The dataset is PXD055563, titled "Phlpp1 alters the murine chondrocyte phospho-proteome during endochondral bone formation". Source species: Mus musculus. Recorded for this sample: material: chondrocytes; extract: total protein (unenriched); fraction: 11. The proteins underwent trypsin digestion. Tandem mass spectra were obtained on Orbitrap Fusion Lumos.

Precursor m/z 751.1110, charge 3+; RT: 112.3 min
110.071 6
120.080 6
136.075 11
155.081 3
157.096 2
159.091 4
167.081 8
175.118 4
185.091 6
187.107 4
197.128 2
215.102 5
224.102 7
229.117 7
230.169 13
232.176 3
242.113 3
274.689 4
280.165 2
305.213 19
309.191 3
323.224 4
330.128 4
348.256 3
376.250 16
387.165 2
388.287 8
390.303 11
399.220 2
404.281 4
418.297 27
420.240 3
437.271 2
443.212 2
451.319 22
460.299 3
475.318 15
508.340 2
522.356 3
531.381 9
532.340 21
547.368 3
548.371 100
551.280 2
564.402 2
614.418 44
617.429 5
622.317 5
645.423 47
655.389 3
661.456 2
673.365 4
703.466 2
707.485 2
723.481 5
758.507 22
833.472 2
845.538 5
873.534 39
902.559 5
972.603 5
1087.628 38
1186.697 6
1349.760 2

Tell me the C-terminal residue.
It is lysine (K).

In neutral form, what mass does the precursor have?
2250.311 Da, from (m/z − 1.00728) × 3.

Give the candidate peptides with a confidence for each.
[TMTpro]-AVGLLDVDVYGPSIPK[TMTpro] (99%)

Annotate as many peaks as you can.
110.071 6 ?
120.080 6 ?
136.075 11 Y immonium
155.081 3 GP internal
157.096 2 VG internal
159.091 4 ?
167.081 8 PS-H2O internal
175.118 4 ?
185.091 6 PS internal
187.107 4 DV-CO internal
197.128 2 ?
215.102 5 DV internal
224.102 7 GPS-H2O internal
229.117 7 LD internal
230.169 13 ?
232.176 3 ?
242.113 3 GPS internal
274.689 4 y2++
280.165 2 ?
305.213 19 tag ion
309.191 3 ?
323.224 4 ?
330.128 4 DVD internal
348.256 3 a1
376.250 16 b1
387.165 2 ?
388.287 8 ?
390.303 11 ?
399.220 2 GLLD internal
404.281 4 ?
418.297 27 ?
420.240 3 ?
437.271 2 ?
443.212 2 LDVD internal
451.319 22 y1
460.299 3 ?
475.318 15 b2
508.340 2 ?
522.356 3 ?
531.381 9 ?
532.340 21 b3
547.368 3 ?
548.371 100 y2
551.280 2 ?
564.402 2 ?
614.418 44 ?
617.429 5 a4
622.317 5 ?
645.423 47 b4
655.389 3 ?
661.456 2 y3
673.365 4 ?
703.466 2 ?
707.485 2 ?
723.481 5 ?
758.507 22 b5
833.472 2 ?
845.538 5 y5
873.534 39 b6
902.559 5 y6
972.603 5 b7
1087.628 38 b8
1186.697 6 b9
1349.760 2 b10